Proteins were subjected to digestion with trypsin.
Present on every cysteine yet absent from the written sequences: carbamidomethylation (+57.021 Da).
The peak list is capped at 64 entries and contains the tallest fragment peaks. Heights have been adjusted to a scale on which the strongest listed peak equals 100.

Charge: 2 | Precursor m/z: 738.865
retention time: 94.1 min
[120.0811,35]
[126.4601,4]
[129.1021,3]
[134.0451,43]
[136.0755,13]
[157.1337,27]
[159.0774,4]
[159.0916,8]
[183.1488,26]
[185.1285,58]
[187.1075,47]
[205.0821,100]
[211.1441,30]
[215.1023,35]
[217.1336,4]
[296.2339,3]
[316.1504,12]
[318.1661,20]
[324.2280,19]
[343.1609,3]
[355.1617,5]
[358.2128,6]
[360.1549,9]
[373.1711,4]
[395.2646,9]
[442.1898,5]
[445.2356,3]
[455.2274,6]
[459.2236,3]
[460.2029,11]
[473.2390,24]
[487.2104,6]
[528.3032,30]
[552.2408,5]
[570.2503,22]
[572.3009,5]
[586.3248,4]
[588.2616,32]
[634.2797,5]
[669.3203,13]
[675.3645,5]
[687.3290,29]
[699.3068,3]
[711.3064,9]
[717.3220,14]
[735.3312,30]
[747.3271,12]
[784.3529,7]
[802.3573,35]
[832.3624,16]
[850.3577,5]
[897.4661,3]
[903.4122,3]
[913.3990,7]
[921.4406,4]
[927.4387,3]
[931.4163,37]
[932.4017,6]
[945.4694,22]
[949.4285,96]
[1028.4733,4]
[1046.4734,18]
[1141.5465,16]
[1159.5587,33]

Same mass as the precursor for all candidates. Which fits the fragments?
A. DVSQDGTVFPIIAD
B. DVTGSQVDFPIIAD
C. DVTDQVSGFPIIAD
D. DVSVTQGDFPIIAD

It's B: DVTGSQVDFPIIAD.

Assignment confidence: firm
Fragment matches:
- y1, 134.0451
- y2, 205.0821
- y3, 318.1661
- y5, 528.3032
- y6, 675.3645
- b2, 215.1023
- b3, 316.1504
- b4, 373.1711
- b5, 460.2029
- b6, 588.2616
- b7, 687.3290
- b8, 802.3573
- b9, 949.4285
- b10, 1046.4734
- b11, 1159.5587
- b4-H2O, 355.1617
- b5-H2O, 442.1898
- b6-H2O, 570.2503
- b7-H2O, 669.3203
- b8-H2O, 784.3529
- b9-H2O, 931.4163
- b9-NH3, 932.4017
- b10-H2O, 1028.4733
- b11-H2O, 1141.5465
- a2, 187.1075
- int. IA-CO, 157.1337
- int. TG, 159.0774
- int. PI-CO, 183.1488
- int. IA, 185.1285
- int. PI, 211.1441
- int. PII, 324.2280
- int. QVD, 343.1609
- int. FPI, 358.2128
- int. DFP, 360.1549
- int. PIIA, 395.2646
- int. VDFP, 459.2236
- int. DFPI, 473.2390
- imm F, 120.0811